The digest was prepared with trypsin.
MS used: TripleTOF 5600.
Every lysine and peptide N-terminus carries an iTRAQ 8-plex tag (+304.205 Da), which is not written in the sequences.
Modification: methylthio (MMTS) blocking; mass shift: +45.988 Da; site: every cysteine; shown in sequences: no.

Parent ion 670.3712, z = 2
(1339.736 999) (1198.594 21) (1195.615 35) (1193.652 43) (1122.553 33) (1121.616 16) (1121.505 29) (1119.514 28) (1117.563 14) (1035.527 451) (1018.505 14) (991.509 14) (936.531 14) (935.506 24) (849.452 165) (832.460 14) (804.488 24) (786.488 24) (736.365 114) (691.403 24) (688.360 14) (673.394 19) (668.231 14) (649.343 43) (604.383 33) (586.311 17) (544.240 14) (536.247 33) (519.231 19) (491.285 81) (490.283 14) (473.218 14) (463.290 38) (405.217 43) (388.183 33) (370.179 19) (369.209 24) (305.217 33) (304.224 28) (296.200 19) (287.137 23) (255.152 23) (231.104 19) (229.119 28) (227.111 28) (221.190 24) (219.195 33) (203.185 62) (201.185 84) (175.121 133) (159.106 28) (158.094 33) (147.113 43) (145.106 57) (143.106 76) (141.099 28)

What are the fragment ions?
175.121 is y1 +R; 405.217 is y3 +TE; 536.247 is y4 +M; 649.343 is y5 +I; 736.365 is y6 +S; 849.452 is y7 +I; 491.285 is b1 +W; 604.383 is b2 +I; 691.403 is b3 +S; 804.488 is b4 +I; 158.094 is y1-NH3; 287.137 is y2-NH3; 388.183 is y3-NH3; 519.231 is y4-NH3; 673.394 is b3-H2O; 786.488 is b4-H2O; 463.290 is a1; 1339.736 is p

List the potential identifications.
1. WISIMTER, secure

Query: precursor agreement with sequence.
Theoretical m/z 670.3709; mass error +0.4 ppm.

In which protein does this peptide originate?
Annexin A2 (ANXA2, P07355), residues 213 to 220; it is shared, with other genes numbering 1.

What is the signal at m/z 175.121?
mz=175.121; ion=y1; description=the last residue (R), charge 1+